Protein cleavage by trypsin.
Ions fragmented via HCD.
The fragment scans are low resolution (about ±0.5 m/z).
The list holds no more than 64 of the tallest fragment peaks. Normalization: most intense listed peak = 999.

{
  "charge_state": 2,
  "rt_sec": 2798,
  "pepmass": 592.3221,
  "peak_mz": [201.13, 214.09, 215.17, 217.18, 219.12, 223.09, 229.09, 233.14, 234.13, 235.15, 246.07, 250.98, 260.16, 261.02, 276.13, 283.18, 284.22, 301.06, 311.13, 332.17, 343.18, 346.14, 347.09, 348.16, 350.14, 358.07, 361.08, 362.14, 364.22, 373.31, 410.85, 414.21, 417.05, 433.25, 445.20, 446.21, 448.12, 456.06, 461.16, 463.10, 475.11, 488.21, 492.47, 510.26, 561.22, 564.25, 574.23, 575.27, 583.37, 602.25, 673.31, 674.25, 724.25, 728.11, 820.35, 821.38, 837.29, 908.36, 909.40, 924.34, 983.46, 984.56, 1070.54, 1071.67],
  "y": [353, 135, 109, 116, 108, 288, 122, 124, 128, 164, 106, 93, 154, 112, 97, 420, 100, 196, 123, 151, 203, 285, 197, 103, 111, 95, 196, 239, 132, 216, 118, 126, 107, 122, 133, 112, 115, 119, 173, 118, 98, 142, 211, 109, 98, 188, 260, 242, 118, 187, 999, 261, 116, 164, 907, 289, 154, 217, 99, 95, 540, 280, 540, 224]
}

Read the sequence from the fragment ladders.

The precursor, m/z 592.3221 with charge state 2+, has neutral mass 1182.630 Da.

y ladder, starting at 19.018 for water plus a proton, read from the C-terminus:
y2 260.16: +241.14 = possibly K/Q + L/I
y3 373.31: +113.15 = L/I
y4 488.21: +114.90 = D
y5 602.25: +114.04 = N
y6 673.31: +71.06 = A
y7 820.35: +147.04 = F
y8 983.46: +163.11 = Y
y9 1070.54: +87.08 = S
From the final y ion to the whole peptide (MH+): 113.10 = L/I

With a proton (1.007) as the starting point, the b ladder from the N-terminus reads:
b2 201.13: +200.12 = possibly A + E, or L/I + S, or T + V
b3 364.22: +163.09 = Y
b? 924.34: +560.12 = an open gap
From the final b ion to the whole peptide (MH+ minus water): 241.29 = possibly K/Q + L/I

Partial sequence: LSYFANDL[gap 241.14]. L = Leu or Ile.

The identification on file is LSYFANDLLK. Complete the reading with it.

241.14: LK, 241.179 by calculation
Peptide mass: 1182.628 Da (calculated).

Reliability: confident, 99%
What each peak is:
260.16 y2
373.31 y3
488.21 y4
602.25 y5
673.31 y6
820.35 y7
410.85 y7++
983.46 y8
1070.54 y9
201.13 b2
364.22 b3
924.34 b8
346.14 b3-H2O
564.25 b5-H2O
583.37 precursor-H2O++
674.25 y6 isotope
821.38 y7 isotope
984.56 y8 isotope
1071.67 y9 isotope